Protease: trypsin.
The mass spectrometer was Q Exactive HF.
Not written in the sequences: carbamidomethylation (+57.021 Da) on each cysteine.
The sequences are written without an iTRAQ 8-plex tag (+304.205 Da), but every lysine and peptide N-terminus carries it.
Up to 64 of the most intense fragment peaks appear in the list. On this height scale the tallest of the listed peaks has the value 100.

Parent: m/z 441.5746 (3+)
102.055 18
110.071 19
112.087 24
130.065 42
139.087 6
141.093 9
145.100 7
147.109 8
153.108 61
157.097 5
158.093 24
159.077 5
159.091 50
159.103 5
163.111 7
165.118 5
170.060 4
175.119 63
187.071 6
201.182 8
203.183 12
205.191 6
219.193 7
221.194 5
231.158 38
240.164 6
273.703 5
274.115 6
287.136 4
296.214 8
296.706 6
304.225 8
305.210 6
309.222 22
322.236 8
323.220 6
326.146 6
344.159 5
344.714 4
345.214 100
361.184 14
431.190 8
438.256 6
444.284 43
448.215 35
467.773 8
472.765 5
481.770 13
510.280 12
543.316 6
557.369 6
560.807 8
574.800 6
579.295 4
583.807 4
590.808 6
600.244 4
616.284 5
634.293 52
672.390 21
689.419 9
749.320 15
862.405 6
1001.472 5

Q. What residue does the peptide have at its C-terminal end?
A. R, arginine.

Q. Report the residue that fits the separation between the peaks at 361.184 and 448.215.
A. Gap 87.031: serine (S), residue mass 87.032.

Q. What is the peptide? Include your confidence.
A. RLDWSGER
Assignment confidence: 0.99

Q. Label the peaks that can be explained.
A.
102.055,immonium E
112.087,immonium R-NH3
158.093,y1-NH3
159.077,internal GE-CO
159.091,immonium W
175.119,y1
187.071,internal GE
231.158,b1++
287.136,y2-NH3
305.210,intact tag
344.159,y3-NH3
345.214,b3++
361.184,y3
431.190,y4-NH3
438.256,b4++
448.215,y4
472.765,b5-H2O++
481.770,b5++
510.280,b6++
557.369,b2-NH3
574.800,b7++
616.284,y5-H2O
634.293,y5
672.390,b3-NH3
689.419,b3
749.320,y6
862.405,y7